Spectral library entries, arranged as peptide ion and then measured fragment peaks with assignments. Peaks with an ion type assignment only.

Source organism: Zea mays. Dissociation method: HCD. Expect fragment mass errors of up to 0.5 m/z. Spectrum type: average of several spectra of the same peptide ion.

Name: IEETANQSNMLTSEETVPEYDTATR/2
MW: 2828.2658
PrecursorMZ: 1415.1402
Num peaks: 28
175.2 4 y1
243.1 3 b2
448.3 16 y4
449.3 4 y4 iso1
563.4 7 y5
564.3 2 y5 iso1
641.4 2 b6-NH3
726.5 10 y6
873.5 3 b8
934.6 2 y8-H2O
952.5 100 y8
953.6 47 y8 iso1
1051.5 8 y9
1052.7 3 y9 iso1
1101.7 3 b10-NH3
1102.6 2 b10-NH3 iso1
1152.7 7 y10
1153.6 5 y10 iso1
1214.7 3 b11-NH3
1281.7 8 y11
1282.7 3 y11 iso1
1410.8 5 y12
1497.8 8 y13
1498.8 7 y13 iso1
1598.9 9 y14
1599.9 7 y14 iso1
1711.9 5 y15
1713.0 3 y15 iso1
Confidence: 99%

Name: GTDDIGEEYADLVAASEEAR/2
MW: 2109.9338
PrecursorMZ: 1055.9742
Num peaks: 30
141.2 7 b2-H2O
246.2 19 y2 or a3
256.1 14 b3-H2O
474.3 26 a5
484.3 19 b5-H2O
502.3 16 b5
574.4 8 y5-NH3
591.4 41 y5
592.4 15 y5 iso1
662.4 41 y6
663.4 17 y6 iso1
733.5 100 y7
734.5 33 y7 iso1
799.5 10 b8-H2O
817.5 8 b8
945.6 56 y9
946.6 25 y9 iso1
1060.6 55 y10
1061.6 28 y10 iso1
1131.7 76 y11
1132.7 39 y11 iso1
1294.7 75 y12
1295.7 45 y12 iso1
1405.8 9 y13-H2O
1423.8 52 y13
1424.8 31 y13 iso1
1552.8 16 y14
1553.8 13 y14 iso1
1609.8 86 y15
1610.8 63 y15 iso1
Confidence: 99%